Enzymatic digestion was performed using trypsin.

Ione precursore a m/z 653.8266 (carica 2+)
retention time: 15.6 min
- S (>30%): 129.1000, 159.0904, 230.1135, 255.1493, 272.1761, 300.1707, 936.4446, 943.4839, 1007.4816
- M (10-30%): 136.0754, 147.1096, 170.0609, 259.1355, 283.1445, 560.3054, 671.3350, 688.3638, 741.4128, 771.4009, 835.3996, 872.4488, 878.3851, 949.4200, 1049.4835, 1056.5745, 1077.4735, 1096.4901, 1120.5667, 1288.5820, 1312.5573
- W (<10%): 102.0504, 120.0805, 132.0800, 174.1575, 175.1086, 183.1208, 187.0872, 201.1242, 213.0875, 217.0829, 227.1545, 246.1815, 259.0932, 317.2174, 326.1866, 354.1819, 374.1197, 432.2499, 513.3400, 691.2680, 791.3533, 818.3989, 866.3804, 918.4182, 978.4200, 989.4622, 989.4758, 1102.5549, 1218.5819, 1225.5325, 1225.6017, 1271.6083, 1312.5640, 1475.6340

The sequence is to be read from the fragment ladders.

At charge 2+, a precursor m/z of 653.8266 gives a neutral mass of 1305.639 Da.

The y series is read from the C-terminus and starts from water plus a proton (19.018):
y2 246.1815: +227.1637 = possibly K + V
y3 317.2174: +71.0359 = A
y4 432.2499: +115.0325 = D
y 560.3054: +128.0555 = possibly Q, or A + G
y 688.3638: +128.0584 = Q
y 835.3996: +147.0358 = M(+15.99)
y 936.4446: +101.0450 = T
y 1007.4816: +71.0370 = A
y 1120.5667: +113.0851 = L/I
From the final y ion to the whole peptide (MH+): 186.08 = W

That gives WLATM(ox)Q[128.0555]DA[227.1637]; these steps do not settle the rest. I and L are not distinguished.

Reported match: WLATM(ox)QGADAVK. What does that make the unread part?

Gap 128.0555 -> GA (128.059)
Gap 227.1637 -> VK (227.163)
The peptide's calculated mass is 1305.639 Da.

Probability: 99%
Fragment matches: [(159.0904, "immonium W"), (246.1815, "y2"), (272.1761, "a2"), (300.1707, "b2"), (317.2174, "y3"), (432.2499, "y4"), (560.3054, "y6"), (671.3350, "y7-NH3"), (688.3638, "y7"), (771.4009, "y8-CH4SO"), (835.3996, "y8"), (872.4488, "y9-CH4SO"), (936.4446, "y9"), (943.4839, "y10-CH4SO"), (989.4758, "y10-H2O"), (1007.4816, "y10"), (1056.5745, "y11-CH4SO"), (1102.5549, "y11-H2O"), (1120.5667, "y11")]